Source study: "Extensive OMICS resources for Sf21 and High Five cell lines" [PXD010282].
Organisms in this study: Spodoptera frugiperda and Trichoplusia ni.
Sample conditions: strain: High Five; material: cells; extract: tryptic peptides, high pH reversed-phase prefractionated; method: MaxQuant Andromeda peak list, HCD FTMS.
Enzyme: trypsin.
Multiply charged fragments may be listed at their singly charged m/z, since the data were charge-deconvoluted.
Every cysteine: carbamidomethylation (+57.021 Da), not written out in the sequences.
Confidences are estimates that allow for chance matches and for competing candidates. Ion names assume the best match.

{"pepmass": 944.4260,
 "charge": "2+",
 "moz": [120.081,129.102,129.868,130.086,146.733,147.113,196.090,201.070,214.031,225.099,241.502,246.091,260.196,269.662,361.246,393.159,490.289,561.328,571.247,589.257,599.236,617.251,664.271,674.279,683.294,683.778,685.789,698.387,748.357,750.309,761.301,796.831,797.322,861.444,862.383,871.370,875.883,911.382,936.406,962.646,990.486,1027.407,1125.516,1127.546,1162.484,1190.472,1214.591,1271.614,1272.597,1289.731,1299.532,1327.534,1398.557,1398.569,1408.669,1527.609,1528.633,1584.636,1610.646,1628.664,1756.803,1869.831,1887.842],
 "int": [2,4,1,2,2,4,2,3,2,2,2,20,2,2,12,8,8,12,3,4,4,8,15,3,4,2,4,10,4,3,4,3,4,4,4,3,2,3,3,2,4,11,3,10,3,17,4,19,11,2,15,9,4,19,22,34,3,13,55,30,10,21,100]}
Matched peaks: {"y1 +K": 147.113, "y2 +I": 260.196, "y3 +T": 361.246, "y4 +E": 490.289, "y5 +A": 561.328, "y6 +H": 698.387, "y7 +Y": 861.444, "y8 +E": 990.486, "y9 +H": 1127.546, "y10 +S": 1214.591, "y11 +G": 1271.614, "y12 +H": 1408.669, "y13(2+) +S": 748.357, "y15 +NF": 1756.803, "b2 +MN": 246.091, "b3 +F": 393.159, "b5 +SH": 617.251, "b6 +G": 674.279, "b7 +S": 761.301, "b9 +HE": 1027.407, "b10 +Y": 1190.472, "b11 +H": 1327.534, "b11(2+)": 664.271, "b12 +A": 1398.569, "b13 +E": 1527.609, "b14 +T": 1628.664, "b15(2+) +I": 871.370, "y1-H2O": 129.102, "y1-NH3": 130.086, "b5-H2O": 599.236, "b14-H2O": 1610.646, "b15-H2O(2+)": 862.383, "a5": 589.257, "a10": 1162.484, "a11": 1299.532, "p": 1887.842, "int(SH)": 225.099, "imm(F)": 120.081}
Leading candidate: MNFSHGSHEYHAETIK
How sure: high
Chemical formula: C82H118N24O26S | Matched intensity: 83%